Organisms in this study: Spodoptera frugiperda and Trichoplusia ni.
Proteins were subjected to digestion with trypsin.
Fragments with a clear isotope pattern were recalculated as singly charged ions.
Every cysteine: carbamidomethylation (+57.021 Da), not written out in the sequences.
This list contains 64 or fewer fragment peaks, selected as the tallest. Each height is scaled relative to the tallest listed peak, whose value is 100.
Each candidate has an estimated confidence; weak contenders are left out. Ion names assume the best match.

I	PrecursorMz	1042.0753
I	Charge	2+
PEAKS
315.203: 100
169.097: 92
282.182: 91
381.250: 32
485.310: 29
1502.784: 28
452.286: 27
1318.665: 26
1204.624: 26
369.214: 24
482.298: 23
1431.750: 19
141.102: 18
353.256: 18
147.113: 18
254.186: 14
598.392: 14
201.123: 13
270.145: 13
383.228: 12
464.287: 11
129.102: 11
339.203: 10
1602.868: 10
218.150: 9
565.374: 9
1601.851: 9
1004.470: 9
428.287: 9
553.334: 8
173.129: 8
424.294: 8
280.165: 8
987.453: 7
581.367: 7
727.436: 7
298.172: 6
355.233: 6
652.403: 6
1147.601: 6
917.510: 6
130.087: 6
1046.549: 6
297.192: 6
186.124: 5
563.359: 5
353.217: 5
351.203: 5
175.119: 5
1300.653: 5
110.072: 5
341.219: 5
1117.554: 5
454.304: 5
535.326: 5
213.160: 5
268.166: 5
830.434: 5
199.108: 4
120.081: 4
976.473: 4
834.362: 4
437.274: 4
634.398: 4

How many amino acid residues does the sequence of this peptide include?
Residue count: 20.

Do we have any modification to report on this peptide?
Yes. What should be reported: oxidation to kynurenine on W13.

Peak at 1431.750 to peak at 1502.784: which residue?
With a residue mass of 71.037, alanine (A) matches the gap of 71.034.

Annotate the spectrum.
y1 +K = 147.113; y2 +A = 218.150; y3 +P = 315.203; y4 +L = 428.287; y5 +G = 485.310; y6 +I = 598.392; y7 +E = 727.436; y8 +W[Trp->Kynurenin] = 917.510; y9 +E = 1046.549; y10 +T = 1147.601; y11 +G = 1204.624; y12 +N = 1318.665; y13 +L = 1431.750; y14 +A = 1502.784; y15 +V = 1601.851; b2 +VT = 201.123; b4 +PA = 369.214; b5 +I = 482.298; b6 +V = 581.367; b7 +A = 652.403; y1-H2O = 129.102; y1-NH3 = 130.087; y3-H2O = 297.192; y12-H2O = 1300.653; b3-H2O = 280.165; b4-H2O = 351.203; b5-H2O = 464.287; b6-H2O = 563.359; b7-H2O = 634.398; a2 = 173.129; a4 = 341.219; a5 = 454.304; PA-CO internal = 141.102; PA internal = 169.097; TP internal = 199.108; IV internal = 213.160; GLP internal = 268.166; TPA internal = 270.145; PAI internal = 282.182; GLPA internal = 339.203; AIVA internal = 355.233; PAIV internal = 381.250; TPAI internal = 383.228; PAIVA internal = 452.286; PAIVAL internal = 565.374; y15+i = 1602.868

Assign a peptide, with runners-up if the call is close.
- VTPAIVALNGTEW[Trp->Kynurenin]EIGLPAK (confidence 0.90)

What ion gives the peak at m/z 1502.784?
Peak m/z 1502.784 -> y14: the last 14 residues (ALNGTEWEIGLPAK), charge 1+.